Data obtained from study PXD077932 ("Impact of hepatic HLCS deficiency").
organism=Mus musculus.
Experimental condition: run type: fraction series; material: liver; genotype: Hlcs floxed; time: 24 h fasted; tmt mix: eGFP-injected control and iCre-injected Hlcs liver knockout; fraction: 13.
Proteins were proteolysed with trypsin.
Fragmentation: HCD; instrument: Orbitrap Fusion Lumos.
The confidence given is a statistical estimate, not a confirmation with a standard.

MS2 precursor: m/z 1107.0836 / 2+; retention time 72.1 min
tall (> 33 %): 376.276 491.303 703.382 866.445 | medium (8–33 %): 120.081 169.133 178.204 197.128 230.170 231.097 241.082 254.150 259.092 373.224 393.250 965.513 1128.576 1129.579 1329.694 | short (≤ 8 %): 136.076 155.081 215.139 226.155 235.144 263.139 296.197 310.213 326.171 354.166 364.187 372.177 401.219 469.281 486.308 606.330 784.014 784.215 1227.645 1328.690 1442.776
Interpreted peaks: y1 +K(tmt) (376.276), y2 +D (491.303), y3 +D (606.330), y4 +P (703.382), y5 +Y (866.445), y6 +V (965.513), y7 +Y (1128.576), y8 +V (1227.645), y9 +T (1328.690), b2 +EE (259.092), b3 +I (372.177), b2-H2O (241.082), b3-H2O (354.166), a2 (231.097), internal GP (155.081), internal PV-CO (169.133), internal PV (197.128), internal LT (215.139), internal VY-CO (235.144), internal GPV (254.150), internal VY (263.139), internal PVL (310.213), internal TVY (364.187), internal FGPV (401.219), F immonium (120.081), Y immonium (136.076), intact tag (230.170), y7 iso1 (1129.579), y9 iso1 (1329.694)
Top candidate: EEIFGPVLTVYVYPDDK(tmt)
Confidence: 99%
Mods: a TMT 6/10/11-plex tag on K17 | Precursor mass error: +0.9 ppm | Bonds covered: 11 of 16 | Protein's organism: Mus musculus | Measured neutral mass: 2212.153 Da